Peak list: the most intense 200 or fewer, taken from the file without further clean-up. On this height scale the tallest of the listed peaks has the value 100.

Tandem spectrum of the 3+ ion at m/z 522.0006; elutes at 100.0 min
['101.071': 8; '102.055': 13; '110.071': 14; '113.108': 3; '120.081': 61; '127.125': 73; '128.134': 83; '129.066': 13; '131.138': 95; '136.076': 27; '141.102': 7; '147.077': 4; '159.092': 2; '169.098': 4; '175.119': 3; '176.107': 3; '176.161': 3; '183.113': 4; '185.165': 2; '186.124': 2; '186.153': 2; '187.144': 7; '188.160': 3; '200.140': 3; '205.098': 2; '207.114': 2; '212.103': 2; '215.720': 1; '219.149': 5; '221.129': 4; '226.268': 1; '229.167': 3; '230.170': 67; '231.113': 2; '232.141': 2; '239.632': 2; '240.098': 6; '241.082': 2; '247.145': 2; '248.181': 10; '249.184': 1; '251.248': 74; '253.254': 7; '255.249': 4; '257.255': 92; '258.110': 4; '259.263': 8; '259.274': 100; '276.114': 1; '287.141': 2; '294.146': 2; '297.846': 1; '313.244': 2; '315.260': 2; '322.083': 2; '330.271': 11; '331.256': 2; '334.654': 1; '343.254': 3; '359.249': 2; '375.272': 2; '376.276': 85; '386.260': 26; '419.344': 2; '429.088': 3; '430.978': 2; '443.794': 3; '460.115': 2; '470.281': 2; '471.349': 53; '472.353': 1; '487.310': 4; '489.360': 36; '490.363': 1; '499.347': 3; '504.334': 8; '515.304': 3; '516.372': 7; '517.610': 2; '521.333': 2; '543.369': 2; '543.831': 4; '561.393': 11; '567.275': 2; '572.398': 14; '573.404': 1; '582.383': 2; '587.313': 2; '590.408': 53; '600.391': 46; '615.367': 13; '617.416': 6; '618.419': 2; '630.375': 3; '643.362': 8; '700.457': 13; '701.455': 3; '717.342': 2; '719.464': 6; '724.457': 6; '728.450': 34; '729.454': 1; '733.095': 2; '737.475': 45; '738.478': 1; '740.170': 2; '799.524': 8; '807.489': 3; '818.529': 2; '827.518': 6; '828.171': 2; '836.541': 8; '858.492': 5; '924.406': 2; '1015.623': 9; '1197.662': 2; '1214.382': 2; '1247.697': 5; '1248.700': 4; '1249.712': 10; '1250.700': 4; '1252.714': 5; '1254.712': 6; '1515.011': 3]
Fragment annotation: immonium Q (101.071); immonium E (102.055); immonium F (120.081); reporter (127.125); reporter (128.134); reporter (131.138); tag ion (230.170); y1-NH3 (359.249); y1 (376.276); b2 (471.349); b2 iso1 (472.353); y2 (489.360); y2 iso1 (490.363); a3 (572.398); a3 iso1 (573.404); b3-H2O (582.383); y3 (590.408); b3 (600.391); int(K(tmt)EQ) (615.367); a4 (700.457); a4 iso1 (701.455); y4-H2O (719.464); b4 (728.450); b4 iso1 (729.454); y4 (737.475); y4 iso1 (738.478); a5 (799.524); y5-H2O (818.529); b5 (827.518); y5 (836.541)
Peptide call: LK(tmt)EQVFTIK(tmt) - high
Modified residues: a TMT 6/10/11-plex tag on K2 and a TMT 6/10/11-plex tag on K9 | Molecular formula: C68[13C]8H128N14[15N]2O18 | Calculated mass: 1562.9802 Da | Bonds covered: 7 of 8 | Order taken from the database: L1-K2

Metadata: The material is from Mytilus galloprovincialis. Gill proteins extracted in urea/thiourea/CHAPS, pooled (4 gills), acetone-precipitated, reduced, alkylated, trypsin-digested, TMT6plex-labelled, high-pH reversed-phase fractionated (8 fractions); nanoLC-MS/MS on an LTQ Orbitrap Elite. Recorded for this sample: run type: fraction series; material: gills; mixed conditions: control, solvent control (acetone) and TDCPP 10 µg/L at 7 and 28 days; extract: high pH reversed-phase peptide fraction; fraction: fraction 6. Peptides were produced with trypsin as the protease. Measured on LTQ Orbitrap Elite.